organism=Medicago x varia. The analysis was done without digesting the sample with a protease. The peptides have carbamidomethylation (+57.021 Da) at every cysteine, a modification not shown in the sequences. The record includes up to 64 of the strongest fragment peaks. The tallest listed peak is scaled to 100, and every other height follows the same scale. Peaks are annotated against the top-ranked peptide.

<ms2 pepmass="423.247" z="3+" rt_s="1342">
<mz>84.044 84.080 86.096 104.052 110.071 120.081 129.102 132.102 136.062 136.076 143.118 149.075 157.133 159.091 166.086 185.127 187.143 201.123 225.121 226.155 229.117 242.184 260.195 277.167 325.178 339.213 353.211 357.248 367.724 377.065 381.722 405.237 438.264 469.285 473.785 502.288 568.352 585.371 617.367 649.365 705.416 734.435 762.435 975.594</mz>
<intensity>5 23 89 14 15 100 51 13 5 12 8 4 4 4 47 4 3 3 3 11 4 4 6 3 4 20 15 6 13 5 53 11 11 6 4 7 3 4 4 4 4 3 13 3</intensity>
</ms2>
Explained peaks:
* 84.04 = immonium Q-NH3
* 86.10 = immonium L/I
* 110.07 = immonium H
* 120.08 = immonium F
* 157.13 = a2
* 166.09 = y1
* 185.13 = b2
* 353.21 = b6++
* 381.72 = b7++
* 438.26 = b8++
* 469.29 = b4
* 473.79 = b9++
* 502.29 = b10++
* 568.35 = b5
* 705.42 = b6
* 762.44 = b7
Interpretation: IAQRVHGLAGVF, 0.99
Modifications: none
Calculated monoisotopic mass: 1266.7197 Da
Share of listed intensity explained: 61%
Backbone bonds with an ion: 9 of 11
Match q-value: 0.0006
Neutral mass: 1266.719 Da
Order taken from the database: I1-A2, Q3-R4